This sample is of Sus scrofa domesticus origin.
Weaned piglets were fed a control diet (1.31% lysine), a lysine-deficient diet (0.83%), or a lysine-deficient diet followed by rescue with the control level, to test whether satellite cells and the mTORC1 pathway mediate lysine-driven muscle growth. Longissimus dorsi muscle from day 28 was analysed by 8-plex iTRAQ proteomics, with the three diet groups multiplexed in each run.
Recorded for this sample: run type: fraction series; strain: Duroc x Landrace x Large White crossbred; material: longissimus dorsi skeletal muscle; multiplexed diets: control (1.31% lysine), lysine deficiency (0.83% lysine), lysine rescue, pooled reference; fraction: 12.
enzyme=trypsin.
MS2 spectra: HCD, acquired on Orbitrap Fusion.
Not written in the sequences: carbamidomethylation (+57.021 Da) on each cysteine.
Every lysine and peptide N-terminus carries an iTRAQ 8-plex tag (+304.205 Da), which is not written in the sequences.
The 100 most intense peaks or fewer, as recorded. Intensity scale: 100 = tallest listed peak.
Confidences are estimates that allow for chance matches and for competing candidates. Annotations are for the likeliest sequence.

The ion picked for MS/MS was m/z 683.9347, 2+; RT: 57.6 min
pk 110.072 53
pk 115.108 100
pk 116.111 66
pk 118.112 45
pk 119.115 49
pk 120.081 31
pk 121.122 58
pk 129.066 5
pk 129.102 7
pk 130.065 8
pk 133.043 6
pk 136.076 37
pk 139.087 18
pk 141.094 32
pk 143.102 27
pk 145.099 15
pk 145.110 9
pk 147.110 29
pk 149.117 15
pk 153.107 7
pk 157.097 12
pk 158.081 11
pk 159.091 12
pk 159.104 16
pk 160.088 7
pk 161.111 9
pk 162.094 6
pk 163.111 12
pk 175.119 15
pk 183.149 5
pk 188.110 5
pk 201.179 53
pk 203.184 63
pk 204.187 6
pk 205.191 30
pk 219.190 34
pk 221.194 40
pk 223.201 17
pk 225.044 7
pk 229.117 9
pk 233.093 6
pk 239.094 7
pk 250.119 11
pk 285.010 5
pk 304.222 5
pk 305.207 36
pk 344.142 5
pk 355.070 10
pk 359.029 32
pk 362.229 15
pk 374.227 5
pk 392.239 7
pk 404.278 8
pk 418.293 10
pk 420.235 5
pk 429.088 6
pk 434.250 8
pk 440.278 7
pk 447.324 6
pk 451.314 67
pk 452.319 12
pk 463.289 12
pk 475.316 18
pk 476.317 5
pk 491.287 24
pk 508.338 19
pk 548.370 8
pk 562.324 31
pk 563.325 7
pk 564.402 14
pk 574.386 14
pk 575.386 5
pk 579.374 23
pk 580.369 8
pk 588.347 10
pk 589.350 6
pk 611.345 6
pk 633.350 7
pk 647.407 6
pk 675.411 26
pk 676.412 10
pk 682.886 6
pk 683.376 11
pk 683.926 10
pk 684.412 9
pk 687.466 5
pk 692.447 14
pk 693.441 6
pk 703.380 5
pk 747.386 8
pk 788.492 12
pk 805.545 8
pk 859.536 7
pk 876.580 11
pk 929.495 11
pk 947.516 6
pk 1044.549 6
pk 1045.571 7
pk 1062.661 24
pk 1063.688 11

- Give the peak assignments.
  451.314 [y1] | 508.338 [y2] | 579.374 [y3] | 692.447 [y4] | 805.545 [y5] | 876.580 [y6] | 491.287 [b1] | 562.324 [b2] | 675.411 [b3] | 788.492 [b4] | 859.536 [b5] | 463.289 [a1] | 647.407 [a3] | 159.091 [imm(W)] | 115.108 [reporter] | 116.111 [reporter] | 118.112 [reporter] | 119.115 [reporter] | 121.122 [reporter] | 452.319 [y1+i] | 563.325 [b2+i] | 676.412 [b3+i]

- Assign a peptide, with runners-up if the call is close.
  WALIAGK, fairly high

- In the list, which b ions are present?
  b1, b2, b3, b4 and b5.

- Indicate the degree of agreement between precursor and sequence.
  That is an error of -3.3 ppm, since the calculated m/z is 683.9370.

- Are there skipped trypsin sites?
  None were missed.

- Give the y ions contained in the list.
  y1, y2, y3, y4, y5 and y6.